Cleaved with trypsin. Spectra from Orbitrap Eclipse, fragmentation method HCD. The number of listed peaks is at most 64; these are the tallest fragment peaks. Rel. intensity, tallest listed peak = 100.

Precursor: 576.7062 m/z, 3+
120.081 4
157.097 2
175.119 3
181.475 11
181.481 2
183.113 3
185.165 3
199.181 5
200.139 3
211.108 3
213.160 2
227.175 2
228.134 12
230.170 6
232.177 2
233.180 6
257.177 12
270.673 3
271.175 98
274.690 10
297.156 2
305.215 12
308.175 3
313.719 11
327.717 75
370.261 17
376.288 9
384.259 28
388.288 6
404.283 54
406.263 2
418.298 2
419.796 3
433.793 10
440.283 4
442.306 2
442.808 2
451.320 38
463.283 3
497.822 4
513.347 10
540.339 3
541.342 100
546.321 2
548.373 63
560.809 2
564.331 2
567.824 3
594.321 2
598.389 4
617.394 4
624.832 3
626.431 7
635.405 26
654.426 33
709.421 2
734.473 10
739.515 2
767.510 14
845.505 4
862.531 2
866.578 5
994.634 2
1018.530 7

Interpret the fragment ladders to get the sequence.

For the precursor at m/z 576.7062 in charge state 3+, the neutral mass is 1727.097 Da.

We read the y series from the C-terminus, starting from water plus a proton (19.018):
y1 451.320: +432.302 = K(+304.21)
y2 548.373: +97.053 = P
y3 635.405: +87.032 = S
y4 734.473: +99.068 = V
y5 862.531: +128.058 = Q
Step from the final y ion to the whole peptide (MH+): 865.57 = a gap, not read here

b-ion ladder, read starting at the N-terminus, from a single proton (1.007):
b1 404.283: +403.276 = V with the terminal +304.21
b2 541.342: +137.059 = H
b3 654.426: +113.084 = L/I
b4 767.510: +113.084 = L/I
b5 866.578: +99.068 = V
b6 994.634: +128.056 = Q

Answer: the peptide is (tmtpro)-VHLIVQVSPK(tmtpro), with calculated mass 1727.095 Da. Note that the steps do not separate L from I.

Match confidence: 99%
Marked peaks:
451.320	y1
548.373	y2
274.690	y2^2
635.405	y3
734.473	y4
862.531	y5
404.283	b1
541.342	b2
271.175	b2^2
654.426	b3
327.717	b3^2
767.510	b4
384.259	b4^2
866.578	b5
433.793	b5^2
994.634	b6
497.822	b6^2
617.394	y3-H2O
845.505	y5-NH3
376.288	a1
513.347	a2
626.431	a3
739.515	a4
185.165	internal IV-CO
199.181	internal LI-CO
200.139	internal VQ-CO
213.160	internal IV
227.175	internal LI
228.134	internal VQ
440.283	internal IVQV
305.215	whole tag